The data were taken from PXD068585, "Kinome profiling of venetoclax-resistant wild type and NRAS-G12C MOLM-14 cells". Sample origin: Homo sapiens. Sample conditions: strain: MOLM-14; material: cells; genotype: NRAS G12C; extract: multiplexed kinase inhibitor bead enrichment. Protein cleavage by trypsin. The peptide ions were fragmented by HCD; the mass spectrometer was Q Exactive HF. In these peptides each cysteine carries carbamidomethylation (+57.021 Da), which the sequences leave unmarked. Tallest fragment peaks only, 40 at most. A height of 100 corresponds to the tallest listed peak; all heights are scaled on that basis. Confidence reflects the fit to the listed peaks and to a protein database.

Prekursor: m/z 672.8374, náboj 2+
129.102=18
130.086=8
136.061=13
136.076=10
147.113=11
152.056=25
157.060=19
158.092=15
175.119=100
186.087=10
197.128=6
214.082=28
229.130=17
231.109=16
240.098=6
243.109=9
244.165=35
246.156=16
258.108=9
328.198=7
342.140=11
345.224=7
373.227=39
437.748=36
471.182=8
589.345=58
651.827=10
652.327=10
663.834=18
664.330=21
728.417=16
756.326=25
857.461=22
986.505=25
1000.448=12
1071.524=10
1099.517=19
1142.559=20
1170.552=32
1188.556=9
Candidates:
#1 [Acetyl]-GGGQEERPFVAR [90%]
Modified residues: acetylation on the N-terminus; Formula: C57H89N19O19; Share of listed intensity explained: 78%; Bonds covered: 9 of 11; Species: Homo sapiens; Observed mass: 1343.660 Da
Ions assigned: y1 175.119, y5 589.345, y6++ 373.227, y7++ 437.748, b11 1170.552, b3 214.082, b7 756.326, y8-NH3 986.505, y7-NH3 857.461, precursor-H2O++ isotope 664.330, a11 1142.559, b10 1099.517, b2 157.060, precursor-H2O++ 663.834, y2-NH3 229.130, y6-NH3 728.417, y2 246.156, y1-NH3 158.092, b9 1000.448, b4 342.140, a3 186.087, a10 1071.524, int(GGQ) 243.109, int(QE) 258.108, b5 471.182, y3 345.224, y3-NH3 328.198, int(QE-H2O) 240.098